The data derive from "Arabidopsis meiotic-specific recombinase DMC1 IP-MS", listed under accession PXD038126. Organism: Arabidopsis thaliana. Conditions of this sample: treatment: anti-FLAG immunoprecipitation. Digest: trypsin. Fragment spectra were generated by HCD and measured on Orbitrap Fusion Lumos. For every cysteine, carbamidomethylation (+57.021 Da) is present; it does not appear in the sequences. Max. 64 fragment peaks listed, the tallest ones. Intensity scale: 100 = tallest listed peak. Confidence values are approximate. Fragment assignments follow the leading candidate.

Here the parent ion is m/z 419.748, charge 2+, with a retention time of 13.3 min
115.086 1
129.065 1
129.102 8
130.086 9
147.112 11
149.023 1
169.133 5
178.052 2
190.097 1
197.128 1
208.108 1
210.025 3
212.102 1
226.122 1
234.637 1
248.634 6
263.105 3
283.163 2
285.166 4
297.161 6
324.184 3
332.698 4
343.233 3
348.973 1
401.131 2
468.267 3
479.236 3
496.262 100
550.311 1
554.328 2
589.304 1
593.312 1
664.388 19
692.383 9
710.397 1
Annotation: y1 +K at 147.112, y3 +PV at 343.233, y5 +PN at 554.328, b2 +GA at 129.065, b3 +R at 285.166, b5 +PN at 496.262, b5^2 at 248.634, b6 +P at 593.312, b6^2 at 297.161, b7 +V at 692.383, y1-18 at 129.102, y1-17 at 130.086, b5-17 at 479.236, a5 at 468.267, a7 at 664.388, internal-PV-28 at 169.133, internal-PV at 197.128, internal-PN at 212.102
Assignment: GARPNPVK, probability 0.98
Modified residues: none
Bonds covered: 5 of 7